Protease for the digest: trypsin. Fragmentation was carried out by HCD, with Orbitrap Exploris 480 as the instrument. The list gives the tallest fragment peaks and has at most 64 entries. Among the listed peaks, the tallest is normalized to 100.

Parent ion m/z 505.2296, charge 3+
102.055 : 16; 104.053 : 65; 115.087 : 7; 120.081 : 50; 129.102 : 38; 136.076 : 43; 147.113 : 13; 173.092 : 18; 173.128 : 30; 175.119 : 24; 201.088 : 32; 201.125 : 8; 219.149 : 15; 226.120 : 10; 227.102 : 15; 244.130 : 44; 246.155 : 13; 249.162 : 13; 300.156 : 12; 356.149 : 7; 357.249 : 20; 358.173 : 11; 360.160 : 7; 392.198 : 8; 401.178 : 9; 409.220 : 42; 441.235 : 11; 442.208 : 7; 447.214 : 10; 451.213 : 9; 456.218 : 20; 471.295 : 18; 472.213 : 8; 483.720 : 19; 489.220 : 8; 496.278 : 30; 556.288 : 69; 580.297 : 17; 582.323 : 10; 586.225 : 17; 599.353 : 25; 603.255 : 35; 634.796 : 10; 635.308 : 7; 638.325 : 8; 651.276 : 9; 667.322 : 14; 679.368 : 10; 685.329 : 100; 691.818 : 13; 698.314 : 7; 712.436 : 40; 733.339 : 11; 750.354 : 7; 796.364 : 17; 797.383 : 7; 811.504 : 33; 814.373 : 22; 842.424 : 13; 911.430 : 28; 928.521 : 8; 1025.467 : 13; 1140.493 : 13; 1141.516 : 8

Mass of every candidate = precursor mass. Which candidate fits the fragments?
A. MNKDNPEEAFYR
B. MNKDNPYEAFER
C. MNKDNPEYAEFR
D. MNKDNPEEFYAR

The answer is D. The b and y ions that match come to 12 for A, 11 for B, 12 for C and 14 for D.

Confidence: secure
Ion assignments:
  175.12 y1
  246.16 y2
  409.22 y3
  556.29 y4
  685.33 y5
  814.37 y6
  911.43 y7
  456.22 y7++
  1025.47 y8
  1140.49 y9
  634.80 y10++
  691.82 y11++
  489.22 b4
  603.26 b5
  392.20 y3-NH3
  667.32 y5-H2O
  796.36 y6-H2O
  447.21 y7-H2O++
  586.23 b5-NH3
  227.10 int(PE)
  244.13 int(KD)
  358.17 int(NKD)
  472.21 int(NKDN)
  102.06 Imm-E
  104.05 Imm-M
  120.08 Imm-F
  136.08 Imm-Y